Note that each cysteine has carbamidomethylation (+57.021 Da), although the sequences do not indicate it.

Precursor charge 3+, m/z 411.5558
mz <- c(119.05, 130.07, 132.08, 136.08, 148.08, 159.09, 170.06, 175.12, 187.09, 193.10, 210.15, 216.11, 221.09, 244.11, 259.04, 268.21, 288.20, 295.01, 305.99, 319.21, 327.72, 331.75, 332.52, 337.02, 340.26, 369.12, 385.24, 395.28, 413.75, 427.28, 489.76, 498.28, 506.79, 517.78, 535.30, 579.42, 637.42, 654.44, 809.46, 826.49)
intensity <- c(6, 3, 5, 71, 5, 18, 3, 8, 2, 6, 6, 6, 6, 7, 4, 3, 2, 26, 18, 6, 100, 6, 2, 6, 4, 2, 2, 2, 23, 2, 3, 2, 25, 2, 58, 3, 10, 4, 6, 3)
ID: YGWGDPIRLR
Match confidence: almost certain
Other possibilities: none in contention
Theoretical neutral mass: 1231.6462 Da | Precursor mass error: -0.5 ppm | Source protein: Fibroblast growth factor 19 (FGF19, O95750) | Protein's organism: Homo sapiens | Order not fixed by the main ion series: P6-R8
Identified fragments: imm. Y = 136.08, imm. W = 159.09, y1 = 175.12, a2 = 193.10, GW-CO internal = 216.11, b2 = 221.09, GW internal = 244.11, y2 = 288.20, y5-NH3^2 = 319.21, y5^2 = 327.72, y6^2 = 385.24, y7^2 = 413.75, y3-NH3 = 427.28, y8-NH3^2 = 498.28, y8^2 = 506.79, y9^2 = 535.30, y5-NH3 = 637.42, y5 = 654.44, y7-NH3 = 809.46, y7 = 826.49

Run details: Species sampled: Homo sapiens. Peptides were fragmented with HCD.